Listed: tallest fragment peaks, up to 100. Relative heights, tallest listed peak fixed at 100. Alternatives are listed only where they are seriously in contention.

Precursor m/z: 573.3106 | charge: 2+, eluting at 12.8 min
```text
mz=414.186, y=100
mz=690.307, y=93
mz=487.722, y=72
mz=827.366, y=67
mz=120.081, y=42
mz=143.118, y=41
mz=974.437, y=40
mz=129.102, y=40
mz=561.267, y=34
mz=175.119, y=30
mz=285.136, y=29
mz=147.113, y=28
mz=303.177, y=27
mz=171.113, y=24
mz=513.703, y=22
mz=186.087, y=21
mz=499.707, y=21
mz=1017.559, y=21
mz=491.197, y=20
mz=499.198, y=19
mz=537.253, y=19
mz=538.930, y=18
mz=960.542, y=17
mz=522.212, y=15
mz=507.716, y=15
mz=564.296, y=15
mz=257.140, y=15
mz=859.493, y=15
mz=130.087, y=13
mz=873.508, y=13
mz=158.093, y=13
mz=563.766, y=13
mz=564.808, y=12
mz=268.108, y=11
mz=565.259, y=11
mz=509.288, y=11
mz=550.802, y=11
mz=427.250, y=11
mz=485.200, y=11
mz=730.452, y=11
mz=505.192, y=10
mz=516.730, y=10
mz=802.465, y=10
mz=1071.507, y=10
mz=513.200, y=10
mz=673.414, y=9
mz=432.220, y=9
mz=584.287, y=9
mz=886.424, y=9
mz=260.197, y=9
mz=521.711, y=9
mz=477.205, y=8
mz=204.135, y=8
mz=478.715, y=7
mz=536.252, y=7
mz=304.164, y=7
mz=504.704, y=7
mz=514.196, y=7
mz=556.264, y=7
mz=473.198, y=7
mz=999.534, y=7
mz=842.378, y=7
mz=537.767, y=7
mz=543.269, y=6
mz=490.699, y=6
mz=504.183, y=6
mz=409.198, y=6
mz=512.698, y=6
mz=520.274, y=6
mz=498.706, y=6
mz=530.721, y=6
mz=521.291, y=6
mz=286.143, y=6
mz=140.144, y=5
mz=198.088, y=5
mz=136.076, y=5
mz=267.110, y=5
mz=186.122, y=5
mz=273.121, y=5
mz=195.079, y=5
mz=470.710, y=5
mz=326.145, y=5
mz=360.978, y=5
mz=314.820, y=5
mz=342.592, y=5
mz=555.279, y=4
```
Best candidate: [Carbamidomethyl]-AGSAEADKVIK (leaning, 70%) or something unlisted (doubtful, 30%)
Observed mass: 1144.607 Da
Peak identities:
ion	m/z
y1-H2O	129.102
y1	147.113
b2	186.087
y10	1017.559
y9	960.542
precursor-H2O²⁺	564.296
y1-NH3	130.087
y8	873.508
a2	158.093
precursor-NH3²⁺	564.808
y10²⁺	509.288
y7	802.465
y6	673.414
b9	886.424
y2	260.197
b5	473.198
y10-H2O	999.534
b3	273.121
b4-H2O	326.145

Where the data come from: Proteins were cut into peptides with trypsin. Which instrument and fragmentation? LTQ Orbitrap Elite and HCD.